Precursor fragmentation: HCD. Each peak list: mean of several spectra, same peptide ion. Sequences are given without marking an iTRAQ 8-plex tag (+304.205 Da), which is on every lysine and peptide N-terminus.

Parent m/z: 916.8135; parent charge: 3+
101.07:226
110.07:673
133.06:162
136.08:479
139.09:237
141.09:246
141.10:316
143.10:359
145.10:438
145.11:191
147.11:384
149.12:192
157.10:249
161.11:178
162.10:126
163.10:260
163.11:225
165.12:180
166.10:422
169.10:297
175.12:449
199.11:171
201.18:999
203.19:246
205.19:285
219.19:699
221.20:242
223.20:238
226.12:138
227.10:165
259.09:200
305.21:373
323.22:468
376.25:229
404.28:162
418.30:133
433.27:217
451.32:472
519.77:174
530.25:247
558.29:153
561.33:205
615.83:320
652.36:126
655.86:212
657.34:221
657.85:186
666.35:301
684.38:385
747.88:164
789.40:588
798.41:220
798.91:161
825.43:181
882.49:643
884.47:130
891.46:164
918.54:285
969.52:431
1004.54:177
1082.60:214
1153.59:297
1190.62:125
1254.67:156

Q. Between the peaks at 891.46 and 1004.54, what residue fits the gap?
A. Observed difference: 113.08. Matching residue: leucine or isoleucine (L/I). Residue mass: 113.08.

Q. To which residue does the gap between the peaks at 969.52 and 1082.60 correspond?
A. Gap 113.08: leucine or isoleucine (L/I), residue mass 113.08.

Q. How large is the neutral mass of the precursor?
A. Subtract 1.00728 from the m/z and multiply the result by 3: 2747.419 Da.

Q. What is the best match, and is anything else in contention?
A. WRDELPETYTALSPTPLNNAR (prob. 99%)

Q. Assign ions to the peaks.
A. 882.49 -> y8, 789.40 -> b10-H2O++, 136.08 -> immonium Y, 175.12 -> y1, 969.52 -> y9, 684.38 -> y6, 305.21 -> tag ion, 615.83 -> b7++, 666.35 -> b8++, 657.34 -> b8-H2O++, 798.41 -> b10++, 1082.60 -> y10, 657.85 -> b8-NH3++, 825.43 -> b11-NH3++, 1004.54 -> b5, 891.46 -> b4, 747.88 -> b9++, 798.91 -> b10++ isotope, 1254.67 -> y12

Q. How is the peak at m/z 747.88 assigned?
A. The peak at m/z 747.88 belongs to b9++, i.e. the first 9 residues (WRDELPETY), charge 2+.

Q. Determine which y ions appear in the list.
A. y1, y6, y8, y9, y10 and y12.